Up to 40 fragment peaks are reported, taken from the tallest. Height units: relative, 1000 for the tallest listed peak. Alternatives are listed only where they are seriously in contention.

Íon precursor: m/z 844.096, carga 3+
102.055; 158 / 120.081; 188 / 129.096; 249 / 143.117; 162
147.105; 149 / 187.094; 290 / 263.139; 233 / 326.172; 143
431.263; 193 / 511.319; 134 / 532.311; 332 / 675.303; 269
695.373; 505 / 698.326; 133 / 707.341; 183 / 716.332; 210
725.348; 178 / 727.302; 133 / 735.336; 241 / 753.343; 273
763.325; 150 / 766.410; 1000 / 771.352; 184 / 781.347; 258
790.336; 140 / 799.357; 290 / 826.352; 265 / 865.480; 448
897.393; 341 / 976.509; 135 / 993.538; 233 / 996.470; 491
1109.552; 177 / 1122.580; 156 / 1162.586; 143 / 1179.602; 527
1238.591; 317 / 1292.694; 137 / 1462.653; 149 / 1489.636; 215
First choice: AVGDNDPLDVLEIGEQVAYTGQVK
Reliability: very strong
Modifications: none; Calculated monoisotopic mass: 2529.2599 Da; Explained intensity: 55%; Cleavages seen: 12 of 23; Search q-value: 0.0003; Neutral mass: 2529.266 Da; Order taken from the database: A1-D9, G21-K24
Identified fragments:
m/z 102.055: imm(E)
m/z 143.117: a2
m/z 326.172: internal DPL
m/z 431.263: y4
m/z 532.311: y5
m/z 695.373: y6
m/z 766.410: y7
m/z 865.480: y8
m/z 897.393: b9
m/z 976.509: y9-NH3
m/z 993.538: y9
m/z 996.470: b10
m/z 1109.552: b11
m/z 1122.580: y10
m/z 1162.586: y11-NH3
m/z 1179.602: y11
m/z 1238.591: b12
m/z 1292.694: y12

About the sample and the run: Digestion protease: trypsin.